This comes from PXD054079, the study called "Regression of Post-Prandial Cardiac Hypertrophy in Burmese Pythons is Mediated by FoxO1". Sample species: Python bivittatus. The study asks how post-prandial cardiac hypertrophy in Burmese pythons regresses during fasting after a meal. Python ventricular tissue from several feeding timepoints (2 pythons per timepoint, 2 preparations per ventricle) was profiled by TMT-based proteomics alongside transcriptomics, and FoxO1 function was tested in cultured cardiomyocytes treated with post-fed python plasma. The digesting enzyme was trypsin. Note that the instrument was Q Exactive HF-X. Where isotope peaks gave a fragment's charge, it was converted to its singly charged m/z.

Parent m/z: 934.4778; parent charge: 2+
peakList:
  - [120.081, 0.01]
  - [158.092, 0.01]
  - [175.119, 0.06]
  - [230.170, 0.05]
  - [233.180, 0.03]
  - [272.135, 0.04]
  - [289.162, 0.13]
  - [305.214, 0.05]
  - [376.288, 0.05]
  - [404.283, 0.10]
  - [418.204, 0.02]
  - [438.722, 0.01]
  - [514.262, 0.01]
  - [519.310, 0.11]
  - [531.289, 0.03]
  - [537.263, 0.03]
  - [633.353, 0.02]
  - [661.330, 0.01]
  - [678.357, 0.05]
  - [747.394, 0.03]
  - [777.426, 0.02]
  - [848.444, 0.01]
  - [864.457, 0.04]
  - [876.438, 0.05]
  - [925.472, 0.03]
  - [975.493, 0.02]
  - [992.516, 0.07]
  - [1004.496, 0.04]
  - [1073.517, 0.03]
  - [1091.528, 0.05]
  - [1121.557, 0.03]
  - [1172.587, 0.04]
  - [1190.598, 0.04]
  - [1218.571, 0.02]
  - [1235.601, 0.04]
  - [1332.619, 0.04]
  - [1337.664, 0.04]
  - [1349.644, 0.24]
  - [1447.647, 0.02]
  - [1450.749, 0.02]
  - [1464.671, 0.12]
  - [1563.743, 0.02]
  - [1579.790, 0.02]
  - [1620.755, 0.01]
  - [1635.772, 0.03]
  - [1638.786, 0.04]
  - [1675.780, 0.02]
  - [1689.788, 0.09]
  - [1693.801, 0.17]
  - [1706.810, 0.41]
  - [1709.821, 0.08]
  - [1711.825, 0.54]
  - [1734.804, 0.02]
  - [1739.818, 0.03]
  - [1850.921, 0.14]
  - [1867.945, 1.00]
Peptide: [+304.2071]-VDNNEQSVFLENR
How sure: 99%
Alternatives: none
Modified residues: a TMTpro tag on the N-terminus; Precursor error: +0.8 ppm; Share of listed intensity explained: 62%; Cleavages seen: 12 of 12; Protein: IgGFc-binding protein-like (LOC103058029, A0A9F5N504); Residues: 394-406; Observed mass: 1866.941 Da; Stretches of unproven order: none
Assignments: 120.08 [Imm-F], 158.09 [y1-NH3], 175.12 [y1], 272.14 [y2-NH3], 289.16 [y2], 305.21 [tag ion], 376.29 [a1], 404.28 [b1], 418.20 [y3], 514.26 [y4-NH3], 519.31 [b2], 531.29 [y4], 633.35 [b3], 661.33 [y5-NH3], 678.36 [y5], 747.39 [b4], 777.43 [y6], 848.44 [a5], 864.46 [y7], 876.44 [b5], 925.47 [p-H2O(2+)], 975.49 [y8-NH3], 992.52 [y8], 1004.50 [b6], 1073.52 [b7-H2O], 1091.53 [b7], 1121.56 [y9], 1172.59 [b8-H2O], 1190.60 [b8], 1218.57 [y10-NH3], 1235.60 [y10], 1332.62 [y11-NH3], 1337.66 [b9], 1349.64 [y11], 1447.65 [y12-NH3], 1450.75 [b10], 1464.67 [y12], 1579.79 [b11], 1867.95 [p]